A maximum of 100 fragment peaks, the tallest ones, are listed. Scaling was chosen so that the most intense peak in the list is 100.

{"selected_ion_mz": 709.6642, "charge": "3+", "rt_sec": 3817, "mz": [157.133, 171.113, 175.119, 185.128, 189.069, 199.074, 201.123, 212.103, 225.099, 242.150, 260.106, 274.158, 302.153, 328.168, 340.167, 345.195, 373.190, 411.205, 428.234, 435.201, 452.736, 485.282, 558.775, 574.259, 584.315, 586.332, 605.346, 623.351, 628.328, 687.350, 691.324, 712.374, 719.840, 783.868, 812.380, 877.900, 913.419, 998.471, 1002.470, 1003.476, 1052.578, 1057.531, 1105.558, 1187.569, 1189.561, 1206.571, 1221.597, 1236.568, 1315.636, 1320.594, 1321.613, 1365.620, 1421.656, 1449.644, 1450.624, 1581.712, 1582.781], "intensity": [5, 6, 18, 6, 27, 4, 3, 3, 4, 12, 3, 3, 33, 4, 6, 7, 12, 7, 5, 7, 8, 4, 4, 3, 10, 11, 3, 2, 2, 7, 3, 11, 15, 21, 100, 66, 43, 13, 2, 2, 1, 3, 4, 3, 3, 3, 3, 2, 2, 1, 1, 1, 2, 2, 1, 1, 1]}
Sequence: MGLAMGGAGGASFDRAIEMER - 0.99
PTMs: none | Chemical formula: C87H143N27O29S3 | Calculated monoisotopic mass: 2125.9707 Da | Matched intensity: 77% | Backbone bonds with an ion: 11 of 20 | Protein: Heterogeneous nuclear ribonucleoprotein M (Hnrnpm, Q9D0E1) | Position in protein: 606-626 | Neutral mass: 2125.971 Da | Residues the ladder does not order: G7-A8, G10-D14, R15-E18, M19-E20
Ion assignments: 175.12 y1 | 435.20 y3 | 452.74 y7++ | 691.32 y12++ | 719.84 y13++ | 783.87 y15++ | 812.38 y16++ | 877.90 y17++ | 913.42 y18++ | 998.47 y20++ | 189.07 b2 | 302.15 b3 | 373.19 b4 | 1002.47 y8-NH3 | 1236.57 y10-NH3 | 1421.66 y13-NH3 | 274.16 a3 | 345.20 a4 | 157.13 int. LA-CO | 171.11 int. GL | 185.13 int. LA | 242.15 int. GLA | 260.11 int. AMG | 1003.48 y8-NH3 13C

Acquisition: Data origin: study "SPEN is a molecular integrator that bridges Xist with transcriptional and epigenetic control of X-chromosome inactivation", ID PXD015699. The sample under study is from Mus musculus. Recorded for this sample: material: nuclear extract; extract: GFP-trap immunoprecipitate. Proteins were cut into peptides with trypsin. For these measurements the instrument was Q Exactive HF-X and fragmentation was done by HCD.